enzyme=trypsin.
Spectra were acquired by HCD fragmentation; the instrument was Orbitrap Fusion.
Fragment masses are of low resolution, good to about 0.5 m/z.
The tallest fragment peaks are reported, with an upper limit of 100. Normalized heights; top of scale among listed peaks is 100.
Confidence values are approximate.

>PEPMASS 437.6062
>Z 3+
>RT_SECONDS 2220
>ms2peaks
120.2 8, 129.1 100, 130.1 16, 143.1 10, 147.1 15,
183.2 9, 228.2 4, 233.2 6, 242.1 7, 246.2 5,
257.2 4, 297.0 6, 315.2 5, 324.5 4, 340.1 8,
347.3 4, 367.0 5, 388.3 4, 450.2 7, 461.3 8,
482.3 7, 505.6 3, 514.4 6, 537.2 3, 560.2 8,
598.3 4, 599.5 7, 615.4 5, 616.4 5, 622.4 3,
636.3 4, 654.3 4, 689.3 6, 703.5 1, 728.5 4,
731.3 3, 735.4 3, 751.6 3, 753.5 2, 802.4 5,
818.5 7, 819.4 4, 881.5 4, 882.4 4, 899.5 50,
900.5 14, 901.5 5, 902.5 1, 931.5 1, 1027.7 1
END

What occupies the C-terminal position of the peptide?
K (lysine).

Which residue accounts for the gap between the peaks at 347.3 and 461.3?
The separation is 114.0, consistent with asparagine (N) at residue mass 114.0.

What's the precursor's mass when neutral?
In daltons, 1309.797, from (m/z − 1.00728) × 3.

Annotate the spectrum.
129.1 y1-H2O, 899.5 y8, 147.1 y1, 900.5 y8 isotope, 143.1 a2, 461.3 y4, 560.2 y5, 450.2 y8++, 599.5 y11++, 689.3 y6, 514.4 y9++, 802.4 y7, 228.2 y2-H2O, 881.5 y8-H2O, 347.3 y3, 751.6 b7, 622.4 b6

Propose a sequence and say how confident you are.
#1 LGLKPLEVNTVK [very strong]

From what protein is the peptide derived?
MGC53679 protein (sart1.S, Q7ZYC1), residues 105 to 116.

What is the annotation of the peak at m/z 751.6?
mz=751.6; ion=b7; description=the first 7 residues (LGLKPLE), charge 1+

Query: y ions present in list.
y1, y3, y4, y5, y6, y7, y8, y9 and y11.